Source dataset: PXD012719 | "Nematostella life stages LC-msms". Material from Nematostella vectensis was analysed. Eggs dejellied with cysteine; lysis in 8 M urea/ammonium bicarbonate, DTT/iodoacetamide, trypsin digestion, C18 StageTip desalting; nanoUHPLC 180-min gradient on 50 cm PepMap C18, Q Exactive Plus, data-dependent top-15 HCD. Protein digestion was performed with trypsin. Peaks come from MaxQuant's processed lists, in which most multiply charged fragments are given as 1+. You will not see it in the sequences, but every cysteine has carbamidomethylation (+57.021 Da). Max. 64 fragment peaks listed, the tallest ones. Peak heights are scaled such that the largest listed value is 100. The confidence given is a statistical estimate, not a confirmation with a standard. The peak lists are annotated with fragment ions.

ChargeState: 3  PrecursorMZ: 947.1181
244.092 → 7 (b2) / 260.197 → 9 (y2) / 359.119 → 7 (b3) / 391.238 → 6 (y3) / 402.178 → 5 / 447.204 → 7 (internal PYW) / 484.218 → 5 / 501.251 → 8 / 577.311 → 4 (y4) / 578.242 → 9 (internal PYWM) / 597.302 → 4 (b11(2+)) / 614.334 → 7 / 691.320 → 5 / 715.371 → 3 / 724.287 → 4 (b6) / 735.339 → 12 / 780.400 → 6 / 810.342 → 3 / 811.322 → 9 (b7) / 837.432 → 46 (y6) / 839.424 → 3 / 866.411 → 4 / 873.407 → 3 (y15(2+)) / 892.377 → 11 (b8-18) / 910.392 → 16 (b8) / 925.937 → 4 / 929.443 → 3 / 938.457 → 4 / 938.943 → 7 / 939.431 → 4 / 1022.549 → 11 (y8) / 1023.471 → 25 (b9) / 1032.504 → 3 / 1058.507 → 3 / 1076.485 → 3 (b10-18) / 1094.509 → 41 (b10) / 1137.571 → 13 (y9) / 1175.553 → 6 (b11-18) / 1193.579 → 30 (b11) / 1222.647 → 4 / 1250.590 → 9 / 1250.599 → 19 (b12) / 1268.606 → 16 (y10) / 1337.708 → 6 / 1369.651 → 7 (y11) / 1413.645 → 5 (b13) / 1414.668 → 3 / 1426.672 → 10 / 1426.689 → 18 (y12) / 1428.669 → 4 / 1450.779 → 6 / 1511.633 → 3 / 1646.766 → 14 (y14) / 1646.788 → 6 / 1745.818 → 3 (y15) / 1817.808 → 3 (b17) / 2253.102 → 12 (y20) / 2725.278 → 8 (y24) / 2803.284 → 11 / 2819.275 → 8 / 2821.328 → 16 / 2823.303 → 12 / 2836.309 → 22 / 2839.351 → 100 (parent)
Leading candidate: NEDLDHSVLAVGYGTMDGKPYWMIK [0.99]
Modifications: none
Matched intensity: 70%
Cleavages seen: 20 of 24
Precursor neutral mass: 2838.332 Da
Order not fixed by the main ion series: L4-D5, G18-K19, P20-Y21, I24-K25